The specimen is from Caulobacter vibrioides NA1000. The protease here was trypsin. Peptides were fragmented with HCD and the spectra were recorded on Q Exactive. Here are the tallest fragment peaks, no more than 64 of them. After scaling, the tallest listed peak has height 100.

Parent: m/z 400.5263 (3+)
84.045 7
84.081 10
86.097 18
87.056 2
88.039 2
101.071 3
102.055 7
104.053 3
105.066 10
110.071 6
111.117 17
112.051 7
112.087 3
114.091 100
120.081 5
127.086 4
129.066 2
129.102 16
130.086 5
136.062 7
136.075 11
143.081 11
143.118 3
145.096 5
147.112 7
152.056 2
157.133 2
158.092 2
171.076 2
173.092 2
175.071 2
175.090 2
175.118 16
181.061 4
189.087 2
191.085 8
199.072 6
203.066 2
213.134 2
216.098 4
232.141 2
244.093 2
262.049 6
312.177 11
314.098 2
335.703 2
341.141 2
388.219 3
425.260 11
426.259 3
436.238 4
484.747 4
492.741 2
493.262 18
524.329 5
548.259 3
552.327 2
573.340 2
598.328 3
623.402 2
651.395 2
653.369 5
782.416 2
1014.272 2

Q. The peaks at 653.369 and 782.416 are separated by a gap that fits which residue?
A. For a gap of 129.047, the match is glutamate (E), with residue mass 129.043.

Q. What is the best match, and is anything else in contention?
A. SQDSEEVIHR [very strong]

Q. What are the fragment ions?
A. 84.045 -> Imm-E-H2O, 86.097 -> Imm-L/I, 88.039 -> Imm-D, 101.071 -> Imm-Q, 102.055 -> Imm-E, 110.071 -> Imm-H, 112.087 -> Imm-R-NH3, 158.092 -> y1-NH3, 175.118 -> y1, 199.072 -> b2-NH3, 213.134 -> y3(2+), 216.098 -> b2, 312.177 -> y2, 314.098 -> b3-NH3, 425.260 -> y3, 492.741 -> y8(2+), 524.329 -> y4, 548.259 -> y9-NH3(2+), 653.369 -> y5, 782.416 -> y6

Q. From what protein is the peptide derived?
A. Guanylate kinase (gmk, Q9A7N9), residues 144 to 153.

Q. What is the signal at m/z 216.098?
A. The identity of the m/z 216.098 peak is b2: the first 2 residues (SQ), charge 1+.

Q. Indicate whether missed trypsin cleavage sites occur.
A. Zero.